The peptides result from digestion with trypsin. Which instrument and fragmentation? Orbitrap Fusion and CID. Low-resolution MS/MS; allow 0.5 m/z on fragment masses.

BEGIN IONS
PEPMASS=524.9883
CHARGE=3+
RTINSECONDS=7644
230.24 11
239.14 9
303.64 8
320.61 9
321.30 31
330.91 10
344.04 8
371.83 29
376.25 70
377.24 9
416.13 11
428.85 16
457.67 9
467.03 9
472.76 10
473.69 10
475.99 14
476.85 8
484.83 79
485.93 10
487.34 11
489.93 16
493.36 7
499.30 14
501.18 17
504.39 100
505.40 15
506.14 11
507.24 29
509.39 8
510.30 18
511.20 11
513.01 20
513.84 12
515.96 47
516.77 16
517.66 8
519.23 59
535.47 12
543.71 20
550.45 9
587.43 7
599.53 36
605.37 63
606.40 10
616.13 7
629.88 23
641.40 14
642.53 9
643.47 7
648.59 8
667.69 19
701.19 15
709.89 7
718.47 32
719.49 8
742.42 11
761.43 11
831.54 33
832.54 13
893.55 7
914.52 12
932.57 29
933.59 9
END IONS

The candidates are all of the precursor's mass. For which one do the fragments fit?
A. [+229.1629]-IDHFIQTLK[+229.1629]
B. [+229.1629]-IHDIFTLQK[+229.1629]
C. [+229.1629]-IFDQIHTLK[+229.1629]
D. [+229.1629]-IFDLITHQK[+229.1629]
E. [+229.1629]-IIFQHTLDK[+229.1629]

Answer: D, [+229.1629]-IFDLITHQK[+229.1629].

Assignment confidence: 0.99
Matched peaks: y3++ = 321.30, y4++ = 371.83, y1+ = 376.25, y1+ isotope = 377.24, b6++ = 467.03, y6++ = 484.83, y2-NH3+ = 487.34, y2+ = 504.39, y2+ isotope = 505.40, prec-H2O+++ = 519.23, b7++ = 535.47, b3-H2O+ = 587.43, b8++ = 599.53, b3+ = 605.37, b3+ isotope = 606.40, y8++ = 616.13, y3+ = 641.40, b4+ = 718.47, b4+ isotope = 719.49, y4+ = 742.42, b5+ = 831.54, b5+ isotope = 832.54, b6+ = 932.57, b6+ isotope = 933.59